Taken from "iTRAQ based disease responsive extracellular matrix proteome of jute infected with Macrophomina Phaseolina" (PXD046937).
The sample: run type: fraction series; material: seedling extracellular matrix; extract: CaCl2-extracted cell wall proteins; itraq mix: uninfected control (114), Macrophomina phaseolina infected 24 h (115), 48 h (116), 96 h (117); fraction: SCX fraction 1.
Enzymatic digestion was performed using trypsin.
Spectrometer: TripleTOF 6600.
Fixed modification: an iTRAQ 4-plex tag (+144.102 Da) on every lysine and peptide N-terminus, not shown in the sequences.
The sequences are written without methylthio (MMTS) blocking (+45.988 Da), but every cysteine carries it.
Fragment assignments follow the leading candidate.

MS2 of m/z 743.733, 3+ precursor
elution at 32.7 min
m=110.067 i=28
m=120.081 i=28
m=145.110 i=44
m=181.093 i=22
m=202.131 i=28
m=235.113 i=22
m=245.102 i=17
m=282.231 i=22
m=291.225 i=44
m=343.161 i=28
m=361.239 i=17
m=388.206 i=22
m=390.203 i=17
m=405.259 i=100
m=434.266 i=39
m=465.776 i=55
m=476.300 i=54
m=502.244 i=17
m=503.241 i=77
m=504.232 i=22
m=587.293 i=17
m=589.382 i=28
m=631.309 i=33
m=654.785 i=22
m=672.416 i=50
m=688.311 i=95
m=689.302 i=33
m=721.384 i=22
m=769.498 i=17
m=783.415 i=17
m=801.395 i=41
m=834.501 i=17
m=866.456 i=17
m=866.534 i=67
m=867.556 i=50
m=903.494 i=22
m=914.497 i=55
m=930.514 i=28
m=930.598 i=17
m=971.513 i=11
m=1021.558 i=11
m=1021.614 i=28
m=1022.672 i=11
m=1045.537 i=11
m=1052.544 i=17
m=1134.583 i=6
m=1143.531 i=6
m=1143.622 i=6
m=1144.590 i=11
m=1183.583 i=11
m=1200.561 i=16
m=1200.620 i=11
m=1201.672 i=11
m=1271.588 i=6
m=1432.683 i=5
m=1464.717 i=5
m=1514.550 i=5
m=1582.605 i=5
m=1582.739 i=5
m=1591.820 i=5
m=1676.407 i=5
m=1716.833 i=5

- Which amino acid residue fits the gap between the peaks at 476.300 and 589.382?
  The two peaks differ by 113.082; this matches leucine or isoleucine (L/I), residue mass 113.084.

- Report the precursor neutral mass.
  Result 2228.177 Da; calc: (m/z − 1.00728) × 3.

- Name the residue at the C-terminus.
  Lysine, i.e. K.

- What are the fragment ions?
  y3 +GGK 405.259
y4 +A 476.300
y5 +L 589.382
y8 +PPM[Oxidation] 930.514
b1 +G 202.131
b2 +W 388.206
b3 +D 503.241
b5 +QG 688.311
b6 +I 801.395
b7 +L 914.497
b8 +G 971.513
b11 +GDG 1200.561
y6-CH4SO 672.416
int(LGGD) 343.161
whole tag 145.110

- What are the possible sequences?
    GWDQGILGGDGVPPM[Oxidation]LAGGK (almost certain, 98%)

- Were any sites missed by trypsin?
  Missed sites: 0.